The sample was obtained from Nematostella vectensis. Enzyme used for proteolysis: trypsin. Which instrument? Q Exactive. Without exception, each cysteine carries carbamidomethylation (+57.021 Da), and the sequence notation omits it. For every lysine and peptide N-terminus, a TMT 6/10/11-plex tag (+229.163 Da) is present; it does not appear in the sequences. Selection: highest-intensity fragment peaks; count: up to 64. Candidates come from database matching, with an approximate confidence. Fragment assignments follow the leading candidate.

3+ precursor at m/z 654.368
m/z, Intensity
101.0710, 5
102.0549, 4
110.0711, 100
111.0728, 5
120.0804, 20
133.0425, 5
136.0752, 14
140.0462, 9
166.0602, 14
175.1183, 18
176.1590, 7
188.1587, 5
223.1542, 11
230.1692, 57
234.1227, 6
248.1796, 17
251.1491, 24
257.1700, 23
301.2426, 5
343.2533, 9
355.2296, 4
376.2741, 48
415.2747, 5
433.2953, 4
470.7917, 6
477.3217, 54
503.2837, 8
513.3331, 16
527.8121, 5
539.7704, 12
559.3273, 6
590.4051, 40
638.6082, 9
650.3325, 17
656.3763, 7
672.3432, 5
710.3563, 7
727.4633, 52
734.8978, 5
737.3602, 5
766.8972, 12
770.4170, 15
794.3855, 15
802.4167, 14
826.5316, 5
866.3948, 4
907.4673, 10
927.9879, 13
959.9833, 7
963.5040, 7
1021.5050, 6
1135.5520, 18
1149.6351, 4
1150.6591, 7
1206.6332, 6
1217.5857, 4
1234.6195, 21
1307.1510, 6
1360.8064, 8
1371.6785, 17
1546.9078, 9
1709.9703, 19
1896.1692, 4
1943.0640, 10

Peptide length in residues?
Length: 15 residues.

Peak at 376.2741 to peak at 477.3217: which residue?
The spacing of 101.0476 matches threonine (T), whose residue mass is 101.0477.

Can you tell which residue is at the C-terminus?
K (lysine).

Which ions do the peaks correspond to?
376.2741 = y1 +K | 477.3217 = y2 +T | 590.4051 = y3 +L | 727.4633 = y4 +H | 826.5316 = y5 +V | 470.7917 = y7++ +GG | 527.8121 = y8++ +N | 656.3763 = y11++ +SGL | 650.3325 = b4 | 737.3602 = b5 +S | 794.3855 = b6 +G | 907.4673 = b7 +L | 1021.5050 = b8 +N | 1135.5520 = b10 +GG | 1234.6195 = b11 +V | 1371.6785 = b12 +H | 355.2296 = y4-H2O++ | 1217.5857 = b11-NH3 | 1206.6332 = a11 | 223.1542 = int(HL-CO) | 251.1491 = int(HL) | 110.0711 = imm(H) | 120.0804 = imm(F) | 230.1692 = intact tag | 111.0728 = imm(H) isotope

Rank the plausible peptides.
GTFDSGLNGGVHLTK
Confidence: almost certain

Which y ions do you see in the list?
y1, y2, y3, y4, y5, y7, y8 and y11.

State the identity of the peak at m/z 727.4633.
The peak at m/z 727.4633 is y4: the last 4 residues (HLTK), charge 1+.

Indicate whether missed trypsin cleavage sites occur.
No missed cleavages.

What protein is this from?
Succinate--CoA ligase [GDP-forming] subunit beta, mitochondrial (NEMVEDRAFT_v1g163681, A7RX31), residues 98 to 112.